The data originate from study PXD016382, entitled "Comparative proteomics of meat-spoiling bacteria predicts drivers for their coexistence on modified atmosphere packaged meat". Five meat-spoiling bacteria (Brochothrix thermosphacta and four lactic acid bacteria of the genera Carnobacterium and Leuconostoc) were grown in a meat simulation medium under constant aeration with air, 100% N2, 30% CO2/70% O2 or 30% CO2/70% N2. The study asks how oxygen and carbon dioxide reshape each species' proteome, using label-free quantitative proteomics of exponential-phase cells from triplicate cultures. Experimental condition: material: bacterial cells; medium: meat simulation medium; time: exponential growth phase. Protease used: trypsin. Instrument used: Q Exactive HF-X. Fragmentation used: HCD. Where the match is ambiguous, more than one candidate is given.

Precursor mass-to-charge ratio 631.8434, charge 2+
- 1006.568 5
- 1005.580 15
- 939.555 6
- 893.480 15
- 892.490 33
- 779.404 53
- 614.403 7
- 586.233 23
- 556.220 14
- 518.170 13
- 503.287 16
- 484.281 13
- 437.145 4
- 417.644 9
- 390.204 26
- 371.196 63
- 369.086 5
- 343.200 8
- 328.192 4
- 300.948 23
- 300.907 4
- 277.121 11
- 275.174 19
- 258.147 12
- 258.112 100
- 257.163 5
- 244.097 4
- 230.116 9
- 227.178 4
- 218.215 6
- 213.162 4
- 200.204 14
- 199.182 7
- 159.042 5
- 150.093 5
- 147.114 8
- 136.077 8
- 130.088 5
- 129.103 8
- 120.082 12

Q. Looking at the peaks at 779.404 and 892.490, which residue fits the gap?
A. The spacing comes out at 113.086. That corresponds to leucine or isoleucine (L/I), residue mass 113.084.

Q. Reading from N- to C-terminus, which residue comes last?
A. It is lysine (K).

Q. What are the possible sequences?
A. [+43.0058]-DVLLFELDQK
Estimated probability: 90%

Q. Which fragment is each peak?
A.
147.114  y1
275.174  y2
390.204  y3
503.287  y4
779.404  y6
892.490  y7
1005.580  y8
159.042  b1
258.112  b2
371.196  b3
484.281  b4
129.103  y1-18
130.088  y1-17
257.163  y2-18
258.147  y2-17
230.116  a2
343.200  a3
199.182  LL-28 internal
213.162  VL internal
227.178  LL internal
244.097  DQ internal
277.121  FE internal
120.082  imm. F

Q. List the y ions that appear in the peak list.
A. y1, y2, y3, y4, y6, y7 and y8.

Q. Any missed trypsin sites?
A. No.

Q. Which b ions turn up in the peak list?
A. b1, b2, b3 and b4.

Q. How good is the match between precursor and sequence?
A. Against the calculated m/z of 631.8350, the error is +13.3 ppm.